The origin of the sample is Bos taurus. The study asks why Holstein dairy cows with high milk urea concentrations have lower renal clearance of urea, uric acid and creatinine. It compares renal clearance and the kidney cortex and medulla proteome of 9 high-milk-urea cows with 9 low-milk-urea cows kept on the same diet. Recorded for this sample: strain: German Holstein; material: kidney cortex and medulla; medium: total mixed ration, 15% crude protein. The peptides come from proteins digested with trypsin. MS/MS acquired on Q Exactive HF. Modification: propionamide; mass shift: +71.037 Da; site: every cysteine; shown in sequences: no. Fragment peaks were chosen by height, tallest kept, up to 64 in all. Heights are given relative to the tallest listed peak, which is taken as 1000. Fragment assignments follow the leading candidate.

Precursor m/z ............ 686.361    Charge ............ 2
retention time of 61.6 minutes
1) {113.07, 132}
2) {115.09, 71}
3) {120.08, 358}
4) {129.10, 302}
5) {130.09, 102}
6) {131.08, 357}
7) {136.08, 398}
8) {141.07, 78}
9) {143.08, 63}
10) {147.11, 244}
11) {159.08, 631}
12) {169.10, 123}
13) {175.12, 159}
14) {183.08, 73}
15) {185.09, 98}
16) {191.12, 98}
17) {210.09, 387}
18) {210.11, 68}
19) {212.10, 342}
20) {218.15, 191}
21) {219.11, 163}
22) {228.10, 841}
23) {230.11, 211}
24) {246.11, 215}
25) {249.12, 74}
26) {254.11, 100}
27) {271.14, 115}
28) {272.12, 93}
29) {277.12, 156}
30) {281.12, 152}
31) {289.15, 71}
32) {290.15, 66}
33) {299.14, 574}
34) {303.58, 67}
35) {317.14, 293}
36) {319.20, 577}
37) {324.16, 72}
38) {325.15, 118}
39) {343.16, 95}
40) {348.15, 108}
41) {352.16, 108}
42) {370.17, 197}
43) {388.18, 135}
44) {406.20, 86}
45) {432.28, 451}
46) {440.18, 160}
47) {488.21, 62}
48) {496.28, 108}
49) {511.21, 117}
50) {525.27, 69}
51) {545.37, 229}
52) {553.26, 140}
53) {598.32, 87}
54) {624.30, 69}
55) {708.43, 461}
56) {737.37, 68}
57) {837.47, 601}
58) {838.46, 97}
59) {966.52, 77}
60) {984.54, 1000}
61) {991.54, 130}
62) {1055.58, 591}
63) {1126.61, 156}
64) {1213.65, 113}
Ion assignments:
115.09,AA-CO internal
120.08,imm. F
129.10,y1-H2O
130.09,y1-NH3
131.08,a2
136.08,imm. Y
141.07,b2-H2O
143.08,AA internal
147.11,y1
159.08,b2
191.12,AF-CO internal
212.10,SAA-H2O internal
218.15,y2
219.11,AF internal
228.10,b3-H2O
230.11,SAA internal
246.11,b3
249.12,FE-CO internal
277.12,FE internal
289.15,a4
290.15,AAF internal
299.14,b4-H2O
317.14,b4
319.20,y3
348.15,AFE internal
370.17,b5-H2O
388.18,b5
432.28,y4
440.18,FEY internal
545.37,y5
553.26,FEYI internal
598.32,y11-H2O++
708.43,y6
837.47,y7
984.54,y8
1055.58,y9
1126.61,y10
1213.65,y11
Ranking:
  ASSAAFEYIITAK (prob. 0.99)
Explained intensity: 79%
Stretches of unproven order: A1-S2